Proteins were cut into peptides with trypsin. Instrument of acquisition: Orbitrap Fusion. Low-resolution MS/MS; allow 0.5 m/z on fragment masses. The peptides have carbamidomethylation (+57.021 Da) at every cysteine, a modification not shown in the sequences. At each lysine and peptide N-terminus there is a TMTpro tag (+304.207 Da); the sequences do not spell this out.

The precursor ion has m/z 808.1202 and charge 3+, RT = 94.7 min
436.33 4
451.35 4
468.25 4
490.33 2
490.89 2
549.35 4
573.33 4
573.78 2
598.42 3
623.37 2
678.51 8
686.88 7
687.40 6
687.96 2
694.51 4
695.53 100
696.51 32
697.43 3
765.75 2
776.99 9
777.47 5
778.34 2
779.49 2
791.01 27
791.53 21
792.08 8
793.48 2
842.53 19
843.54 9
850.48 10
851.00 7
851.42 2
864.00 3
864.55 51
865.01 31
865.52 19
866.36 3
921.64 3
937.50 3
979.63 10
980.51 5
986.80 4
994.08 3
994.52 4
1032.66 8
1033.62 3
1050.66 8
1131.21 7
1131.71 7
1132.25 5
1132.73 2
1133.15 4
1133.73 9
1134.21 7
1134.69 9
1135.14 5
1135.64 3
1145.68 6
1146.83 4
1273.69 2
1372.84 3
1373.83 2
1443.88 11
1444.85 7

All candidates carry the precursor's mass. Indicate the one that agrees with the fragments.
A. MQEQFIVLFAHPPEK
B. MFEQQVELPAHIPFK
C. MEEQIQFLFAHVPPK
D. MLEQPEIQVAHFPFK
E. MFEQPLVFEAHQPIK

Answer D: MLEQPEIQVAHFPFK.

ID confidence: secure, 99%
Peak annotations: b1+ (436.33); y1+ (451.35); y5++ (490.33); b2+ (549.35); y2+ (598.42); y3+ (695.53); y3+ isotope (696.51); b11++ (791.01); y4+ (842.53); y4+ isotope (843.54); b12++ (864.55); y13++ (937.50); y5+ (979.63); y5+ isotope (980.51); b14++ (986.80); y14++ (994.08); b6+ (1032.66); y6+ (1050.66); b7+ (1145.68); b7+ isotope (1146.83); b8+ (1273.69); b9+ (1372.84); b10+ (1443.88); b10+ isotope (1444.85)